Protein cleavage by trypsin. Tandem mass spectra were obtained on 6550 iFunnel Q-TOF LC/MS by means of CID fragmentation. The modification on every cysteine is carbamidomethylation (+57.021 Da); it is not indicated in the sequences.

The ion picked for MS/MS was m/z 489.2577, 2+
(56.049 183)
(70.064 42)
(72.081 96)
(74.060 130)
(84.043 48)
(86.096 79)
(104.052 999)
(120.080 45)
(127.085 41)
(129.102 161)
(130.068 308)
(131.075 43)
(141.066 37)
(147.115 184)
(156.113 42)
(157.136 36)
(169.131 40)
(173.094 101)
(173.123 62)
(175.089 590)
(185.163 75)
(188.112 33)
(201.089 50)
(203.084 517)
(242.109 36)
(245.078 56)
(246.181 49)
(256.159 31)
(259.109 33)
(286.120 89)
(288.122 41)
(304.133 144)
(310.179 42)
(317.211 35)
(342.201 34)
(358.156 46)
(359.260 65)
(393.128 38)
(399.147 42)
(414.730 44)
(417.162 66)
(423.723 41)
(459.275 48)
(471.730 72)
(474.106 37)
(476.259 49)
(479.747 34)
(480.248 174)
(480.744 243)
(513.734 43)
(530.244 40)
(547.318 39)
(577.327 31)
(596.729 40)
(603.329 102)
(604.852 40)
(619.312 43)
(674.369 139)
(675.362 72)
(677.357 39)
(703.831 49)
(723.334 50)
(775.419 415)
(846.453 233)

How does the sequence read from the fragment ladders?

Since the precursor at m/z 489.2577 has charge 2+, its neutral mass is 976.501 Da.

y ladder from the C-terminus, baseline water + proton = 19.018:
y1 147.115: +128.097 = K
y2 246.181: +99.066 = V
y3 359.260: +113.079 = L/I
y5 603.329: +244.069 = possibly D + E, or M(+15.99) + P (order not shown)
y6 674.369: +71.040 = A
y7 775.419: +101.050 = T
y8 846.453: +71.034 = A
Intact peptide (MH+) less the final y ion: 131.06 = M

b-ion ladder, read starting at the N-terminus, from a single proton (1.007):
b2 203.084: +202.077 = possibly A + M, or D + S, or T + T (order not shown)
b3 304.133: +101.049 = T

The steps fix MATA[244.069]LVK, where a mass stands for residues that they leave open. Each L may be isoleucine.

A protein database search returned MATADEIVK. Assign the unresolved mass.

244.069: DE, 244.070 by calculation
Calculated mass 976.490 Da; observed 976.501 Da.

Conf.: 90%
Peak annotations:
147.115,y1+
246.181,y2+
359.260,y3+
603.329,y5+
674.369,y6+
775.419,y7+
846.453,y8+
203.084,b2+
304.133,b3+
129.102,y1-H2O+
414.730,y8-H2O++
286.120,b3-H2O+
175.089,a2+
480.248,p-H2O++
480.744,p-NH3++
173.094,int(AT)
245.078,int(DE)
342.201,int(EIV)
417.162,int(TADE)
72.081,imm V
74.060,imm T
84.043,imm E-H2O
86.096,imm L/I
104.052,imm M